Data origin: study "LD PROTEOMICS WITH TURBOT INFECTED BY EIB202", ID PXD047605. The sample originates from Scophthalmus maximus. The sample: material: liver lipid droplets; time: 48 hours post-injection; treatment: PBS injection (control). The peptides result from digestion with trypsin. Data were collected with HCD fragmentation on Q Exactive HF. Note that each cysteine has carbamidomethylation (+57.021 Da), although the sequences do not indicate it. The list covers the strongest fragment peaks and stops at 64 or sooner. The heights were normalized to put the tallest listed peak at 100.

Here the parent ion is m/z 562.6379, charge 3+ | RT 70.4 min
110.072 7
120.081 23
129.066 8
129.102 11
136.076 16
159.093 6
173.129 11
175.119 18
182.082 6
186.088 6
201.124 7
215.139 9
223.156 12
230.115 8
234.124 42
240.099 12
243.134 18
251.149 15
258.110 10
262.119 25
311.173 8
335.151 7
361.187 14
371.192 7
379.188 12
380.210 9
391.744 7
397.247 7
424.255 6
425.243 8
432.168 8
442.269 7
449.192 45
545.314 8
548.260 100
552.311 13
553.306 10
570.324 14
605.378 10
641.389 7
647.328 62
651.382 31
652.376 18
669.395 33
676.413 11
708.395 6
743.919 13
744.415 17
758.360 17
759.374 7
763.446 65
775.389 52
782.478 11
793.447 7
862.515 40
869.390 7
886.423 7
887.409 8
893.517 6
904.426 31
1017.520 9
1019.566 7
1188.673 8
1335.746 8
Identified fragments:
y1 +R: 175.119
y2 +C: 335.151
y3 +N: 449.192
y4 +V: 548.260
y5 +V: 647.328
y6 +Q: 775.389
y7 +E: 904.426
y8 +L: 1017.520
b2 +QT: 230.115
b4 +VL: 442.269
b6 +AG: 570.324
b7 +V: 669.395
b8 +L: 782.478
y3-NH3: 432.168
y6-NH3: 758.360
y7-H2O: 886.423
y7-NH3: 887.409
b3-H2O: 311.173
b4-H2O: 424.255
b4-NH3: 425.243
b6-H2O: 552.311
b6-NH3: 553.306
b7-H2O: 651.382
b7-NH3: 652.376
b9-H2O: 893.517
internal-AG: 129.066
internal-TV-CO: 173.129
internal-TV: 201.124
internal-LE-CO: 215.139
internal-EQ-H2O: 240.099
internal-LE: 243.134
internal-EQ: 258.110
internal-LEQ: 371.192
Peptide candidates:
1. QTVLAGVLEQVVNCR	near certain, 99%
Chemical formula: C71H124N22O23S | Calculated mass: 1684.8930 Da | Matched intensity: 59% | Cleavages seen: 11 of 14
Likely co-fragmented peptide: NFVSAFLLGR [z=2] - b2 262.119, b3 361.187, y5 605.378, y6 676.413, y7 763.446, y8 862.515